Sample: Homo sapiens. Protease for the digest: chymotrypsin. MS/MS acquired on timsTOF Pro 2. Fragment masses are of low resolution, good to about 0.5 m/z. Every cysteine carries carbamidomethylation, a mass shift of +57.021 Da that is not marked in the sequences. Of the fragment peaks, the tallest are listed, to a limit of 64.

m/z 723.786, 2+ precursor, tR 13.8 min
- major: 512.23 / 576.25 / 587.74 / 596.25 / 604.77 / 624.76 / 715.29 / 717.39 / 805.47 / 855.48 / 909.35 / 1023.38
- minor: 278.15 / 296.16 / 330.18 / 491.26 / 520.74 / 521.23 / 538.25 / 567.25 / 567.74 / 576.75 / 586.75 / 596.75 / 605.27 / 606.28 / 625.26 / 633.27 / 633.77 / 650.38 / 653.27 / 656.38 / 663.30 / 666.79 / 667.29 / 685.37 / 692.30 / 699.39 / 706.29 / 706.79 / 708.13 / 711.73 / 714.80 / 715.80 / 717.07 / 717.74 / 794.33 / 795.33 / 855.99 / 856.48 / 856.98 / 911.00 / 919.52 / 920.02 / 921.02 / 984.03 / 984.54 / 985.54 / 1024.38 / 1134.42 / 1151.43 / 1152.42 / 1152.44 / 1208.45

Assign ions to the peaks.
296.16 [y3]; 538.25 [y5]; 653.27 [y6]; 666.79 [y12(2+)]; 278.15 [b3]; 491.26 [b5]; 606.28 [b6]; 663.30 [b7]; 794.33 [b8]; 909.35 [b9]; 1023.38 [b10]; 1151.43 [b11]; 1208.45 [b12]; 604.77 [b12(2+)]; 521.23 [y5-NH3]; 1134.42 [b11-NH3]; 714.80 [prec-H2O(2+)]; 1024.38 [b10 iso1]

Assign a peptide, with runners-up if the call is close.
1) GGYGRDGMDNQGGY (confidence 99%)